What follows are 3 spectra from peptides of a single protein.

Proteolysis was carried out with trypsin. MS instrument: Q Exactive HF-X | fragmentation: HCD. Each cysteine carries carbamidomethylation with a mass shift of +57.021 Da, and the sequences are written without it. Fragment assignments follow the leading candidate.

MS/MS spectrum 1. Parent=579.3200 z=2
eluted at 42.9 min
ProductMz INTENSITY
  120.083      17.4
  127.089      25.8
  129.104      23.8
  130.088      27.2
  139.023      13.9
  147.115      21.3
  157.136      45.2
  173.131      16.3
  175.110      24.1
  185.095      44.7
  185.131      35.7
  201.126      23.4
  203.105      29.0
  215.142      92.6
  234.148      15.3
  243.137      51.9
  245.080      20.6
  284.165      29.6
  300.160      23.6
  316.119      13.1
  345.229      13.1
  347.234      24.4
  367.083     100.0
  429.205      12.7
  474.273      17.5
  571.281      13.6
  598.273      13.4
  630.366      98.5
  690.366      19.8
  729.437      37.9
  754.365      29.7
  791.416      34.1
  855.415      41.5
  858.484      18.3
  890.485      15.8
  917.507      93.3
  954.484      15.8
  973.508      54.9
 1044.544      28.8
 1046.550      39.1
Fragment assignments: 157.136 [a2]; 185.131 [b2]; 300.160 [b3]; 316.119 [int(ADE)]; 345.229 [y3]; 429.205 [b4]; 474.273 [y4]; 630.366 [y6]; 729.437 [y7]; 858.484 [y8]; 973.508 [y9]; 1044.544 [y10]
Candidates:
* IADEVGVELGR (99%)

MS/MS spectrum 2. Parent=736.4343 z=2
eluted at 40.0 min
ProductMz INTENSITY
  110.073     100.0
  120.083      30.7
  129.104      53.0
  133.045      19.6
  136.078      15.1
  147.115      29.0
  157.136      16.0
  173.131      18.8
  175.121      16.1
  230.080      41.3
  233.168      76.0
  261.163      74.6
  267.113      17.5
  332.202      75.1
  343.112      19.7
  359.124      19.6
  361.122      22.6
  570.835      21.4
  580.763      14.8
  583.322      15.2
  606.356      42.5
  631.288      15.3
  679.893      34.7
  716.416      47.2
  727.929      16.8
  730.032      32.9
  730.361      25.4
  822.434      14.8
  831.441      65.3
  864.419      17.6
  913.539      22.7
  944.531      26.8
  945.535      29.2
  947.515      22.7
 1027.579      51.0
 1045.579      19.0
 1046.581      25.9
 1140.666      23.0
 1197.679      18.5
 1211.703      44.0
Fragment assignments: 120.083 [F immonium]; 129.104 [y1-H2O]; 147.115 [y1]; 233.168 [a2]; 261.163 [b2]; 332.202 [b3]; 570.835 [y10²⁺]; 606.356 [y11²⁺]; 679.893 [y12²⁺]; 913.539 [y8]; 1027.579 [y9]; 1140.666 [y10]; 1211.703 [y11]
Candidates:
* IFALNSNRPLAQK (99%)

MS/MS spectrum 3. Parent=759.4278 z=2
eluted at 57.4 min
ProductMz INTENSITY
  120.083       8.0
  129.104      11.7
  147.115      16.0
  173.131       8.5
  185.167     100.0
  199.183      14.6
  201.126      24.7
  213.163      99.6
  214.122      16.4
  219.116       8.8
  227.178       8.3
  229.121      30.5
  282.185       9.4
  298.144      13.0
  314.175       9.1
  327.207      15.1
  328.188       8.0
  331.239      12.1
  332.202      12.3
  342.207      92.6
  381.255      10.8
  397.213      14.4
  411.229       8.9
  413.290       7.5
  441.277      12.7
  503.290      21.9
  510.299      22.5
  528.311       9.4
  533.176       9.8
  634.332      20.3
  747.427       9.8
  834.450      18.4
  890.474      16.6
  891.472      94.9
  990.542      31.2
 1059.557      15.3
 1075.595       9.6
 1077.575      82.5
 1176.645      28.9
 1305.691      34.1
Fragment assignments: 129.104 [y1-H2O]; 147.115 [y1]; 173.131 [int(SL-CO)]; 185.167 [a2]; 201.126 [int(SL)]; 213.163 [b2]; 229.121 [int(VE)]; 331.239 [y3]; 342.207 [b3]; 441.277 [b4]; 503.290 [y5]; 510.299 [b5-H2O]; 528.311 [b5]; 634.332 [y6]; 834.450 [y8]; 891.472 [y9]; 990.542 [y10]; 1059.557 [y11-H2O]; 1077.575 [y11]; 1176.645 [y12]; 1305.691 [y13]
Candidates:
* IVEVSVGSLMGDAIK (99%)

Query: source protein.
Ribose-phosphate pyrophosphokinase (prs, A0A2R8A412, Carnobacterium divergens).

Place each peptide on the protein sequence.
IFALNSNRPLAQK (12-24), IADEVGVELGR (25-35), IVEVSVGSLMGDAIK (292-306).

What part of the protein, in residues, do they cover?
39 of 326 residues, which is 12%.